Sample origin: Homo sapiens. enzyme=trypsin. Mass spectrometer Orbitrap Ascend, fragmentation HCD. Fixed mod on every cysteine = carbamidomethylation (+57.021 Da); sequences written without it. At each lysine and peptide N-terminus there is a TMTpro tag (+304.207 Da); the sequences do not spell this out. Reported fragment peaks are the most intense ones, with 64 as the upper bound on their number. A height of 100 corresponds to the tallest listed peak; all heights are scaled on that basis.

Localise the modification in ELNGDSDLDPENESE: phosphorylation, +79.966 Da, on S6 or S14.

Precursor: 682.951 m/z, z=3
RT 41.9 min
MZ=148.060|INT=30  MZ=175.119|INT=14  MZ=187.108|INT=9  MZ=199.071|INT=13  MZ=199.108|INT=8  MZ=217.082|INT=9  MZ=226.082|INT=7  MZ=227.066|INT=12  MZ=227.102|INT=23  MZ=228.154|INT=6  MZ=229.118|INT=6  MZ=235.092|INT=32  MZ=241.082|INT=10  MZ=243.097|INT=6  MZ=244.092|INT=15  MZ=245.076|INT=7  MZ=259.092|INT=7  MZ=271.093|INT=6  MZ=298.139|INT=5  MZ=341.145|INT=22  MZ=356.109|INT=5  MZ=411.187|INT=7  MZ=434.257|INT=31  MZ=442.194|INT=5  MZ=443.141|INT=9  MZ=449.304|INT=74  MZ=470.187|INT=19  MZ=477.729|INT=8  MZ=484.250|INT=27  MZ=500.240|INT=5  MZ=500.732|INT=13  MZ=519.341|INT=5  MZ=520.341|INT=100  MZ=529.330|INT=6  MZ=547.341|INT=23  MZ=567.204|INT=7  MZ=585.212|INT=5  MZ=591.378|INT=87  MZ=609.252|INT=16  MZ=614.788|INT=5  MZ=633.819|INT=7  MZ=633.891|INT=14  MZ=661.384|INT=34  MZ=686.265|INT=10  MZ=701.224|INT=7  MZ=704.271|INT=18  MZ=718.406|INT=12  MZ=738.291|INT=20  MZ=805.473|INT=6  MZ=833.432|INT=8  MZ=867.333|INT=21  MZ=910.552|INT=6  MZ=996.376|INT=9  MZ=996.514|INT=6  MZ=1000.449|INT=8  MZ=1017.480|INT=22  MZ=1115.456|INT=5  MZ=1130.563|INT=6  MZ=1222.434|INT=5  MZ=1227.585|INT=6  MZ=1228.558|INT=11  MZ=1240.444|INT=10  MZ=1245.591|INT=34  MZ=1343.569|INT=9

Putting the modification on S6 matches y2 at 235.092, y6 at 704.271 and b9 at 1343.569; putting it on S14 does not. The site turns out to be S6: ELNGDS[Phospho]DLDPENESE.

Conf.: 0.99
Peak annotations: b3 at 661.384 | b9-H3PO4 at 1245.591 | y2 at 235.092 | b1 at 434.257 | y1 at 148.060 | b2 at 547.341 | b7-H3PO4 at 1017.480 | int(PEN) at 341.145 | int(PENE) at 470.187 | y6 at 704.271 | b4 at 718.406 | y6-H2O at 686.265 | b9 at 1343.569 | y2-H2O at 217.082 | b5 at 833.432 | b8-H3PO4 at 1130.563 | b2-H2O at 529.330 | b7 at 1115.456 | a2 at 519.341